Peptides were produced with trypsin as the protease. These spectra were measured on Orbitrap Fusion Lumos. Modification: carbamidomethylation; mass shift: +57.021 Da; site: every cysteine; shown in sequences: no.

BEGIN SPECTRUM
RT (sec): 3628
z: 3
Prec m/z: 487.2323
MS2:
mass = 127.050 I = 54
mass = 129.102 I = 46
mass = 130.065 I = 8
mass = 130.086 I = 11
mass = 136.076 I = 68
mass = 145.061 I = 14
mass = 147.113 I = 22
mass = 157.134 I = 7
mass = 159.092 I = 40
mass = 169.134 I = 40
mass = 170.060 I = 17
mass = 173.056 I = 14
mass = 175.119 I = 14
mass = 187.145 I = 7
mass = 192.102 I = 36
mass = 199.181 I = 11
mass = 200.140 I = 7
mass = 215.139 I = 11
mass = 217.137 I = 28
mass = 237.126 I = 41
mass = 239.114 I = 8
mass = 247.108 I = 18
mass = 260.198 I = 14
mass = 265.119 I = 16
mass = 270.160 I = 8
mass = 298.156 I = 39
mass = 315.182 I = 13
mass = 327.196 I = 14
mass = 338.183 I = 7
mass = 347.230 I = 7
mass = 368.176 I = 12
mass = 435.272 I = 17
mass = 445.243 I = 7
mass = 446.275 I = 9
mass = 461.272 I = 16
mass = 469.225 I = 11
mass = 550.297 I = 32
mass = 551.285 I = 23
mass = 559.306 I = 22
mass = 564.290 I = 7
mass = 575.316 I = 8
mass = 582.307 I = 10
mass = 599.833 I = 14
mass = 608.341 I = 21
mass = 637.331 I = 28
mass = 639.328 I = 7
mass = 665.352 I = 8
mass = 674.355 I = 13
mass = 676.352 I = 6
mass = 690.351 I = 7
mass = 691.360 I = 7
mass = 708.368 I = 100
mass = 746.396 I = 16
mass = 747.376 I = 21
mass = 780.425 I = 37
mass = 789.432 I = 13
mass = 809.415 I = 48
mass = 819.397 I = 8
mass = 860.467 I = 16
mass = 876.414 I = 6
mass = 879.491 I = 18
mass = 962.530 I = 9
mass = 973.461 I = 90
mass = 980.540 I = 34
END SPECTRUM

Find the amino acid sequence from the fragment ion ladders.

The precursor's neutral mass is 1458.675 Da, given m/z 487.2323 and charge 3+.

y series, reading in from the C-terminus, initial value water plus a proton (19.018):
y1 147.113: +128.095 = K
y2 260.198: +113.085 = L/I
y3 446.275: +186.077 = W
y4 575.316: +129.041 = E
y5 690.351: +115.035 = D
y6 747.376: +57.025 = G
y7 876.414: +129.038 = E
y8 973.461: +97.047 = P
Gap from the last y ion to MH+: 486.22 = a stretch that the mass alone does not identify

Together the steps give {486.22}PEGDEWLK, with each open stretch written as its mass. L stands for leucine or isoleucine, which have the same mass.

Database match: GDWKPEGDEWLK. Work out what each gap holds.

GDWK weighs 486.223, for the gap of 486.22.
The peptide's calculated mass is 1458.678 Da.

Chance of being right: 99%
Peak labels: 129.102 -> y1-H2O | 130.086 -> y1-NH3 | 145.061 -> a2 | 147.113 -> y1 | 159.092 -> imm W | 173.056 -> b2 | 260.198 -> y2 | 446.275 -> y3 | 469.225 -> b4-H2O | 551.285 -> y9++ | 575.316 -> y4 | 690.351 -> y5 | 747.376 -> y6 | 876.414 -> y7 | 973.461 -> y8
Another precursor seems to contribute: YTASDLFR (2+), giving 175.119 -> y1 | 265.119 -> b2 | 435.272 -> y3 | 550.297 -> y4 | 637.331 -> y5 | 708.368 -> y6 | 809.415 -> y7